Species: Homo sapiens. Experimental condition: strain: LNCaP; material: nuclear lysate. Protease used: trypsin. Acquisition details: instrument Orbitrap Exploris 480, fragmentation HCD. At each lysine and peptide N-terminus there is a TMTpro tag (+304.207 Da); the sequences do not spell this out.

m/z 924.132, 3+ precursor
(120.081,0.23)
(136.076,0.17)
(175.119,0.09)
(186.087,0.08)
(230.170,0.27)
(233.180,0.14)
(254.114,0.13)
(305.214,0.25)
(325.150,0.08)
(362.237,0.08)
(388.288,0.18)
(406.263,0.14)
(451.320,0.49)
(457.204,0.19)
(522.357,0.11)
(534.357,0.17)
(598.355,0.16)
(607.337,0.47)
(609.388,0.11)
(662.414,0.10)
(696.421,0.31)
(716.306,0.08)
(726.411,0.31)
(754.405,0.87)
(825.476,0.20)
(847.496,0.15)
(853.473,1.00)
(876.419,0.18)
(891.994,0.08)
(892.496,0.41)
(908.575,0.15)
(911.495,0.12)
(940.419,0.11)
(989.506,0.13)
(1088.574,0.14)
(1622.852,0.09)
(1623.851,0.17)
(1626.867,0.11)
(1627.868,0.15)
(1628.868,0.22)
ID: TSNFVPSSANMQYQGQQM[Oxidation]K
How sure: strong
Other contenders: nothing close
Modified residues: oxidation on M18 | Molecular formula: C106[13C]14H190N28[15N]4O38S2 | Share of listed intensity explained: 59% | Backbone bonds with an ion: 8 of 18 | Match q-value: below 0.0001 | Protein match: RNA-binding protein 33 (RBM33, Q96EV2) | Precursor neutral mass: 2769.374 Da | Residues the ladder does not order: S2-N3, P6-Q14, G15-Q16
Ion assignments:
y1	451.320
y2	598.355
y3	726.411
y5	911.495
b1	406.263
b3	607.337
b4	754.405
b5	853.473
y2-CH4SO	534.357
y3-CH4SO	662.414
y5-CH4SO	847.496
a5	825.476
int(AN)	186.087
int(PSSAN)	457.204
imm. F	120.081
imm. Y	136.076
intact tag	305.214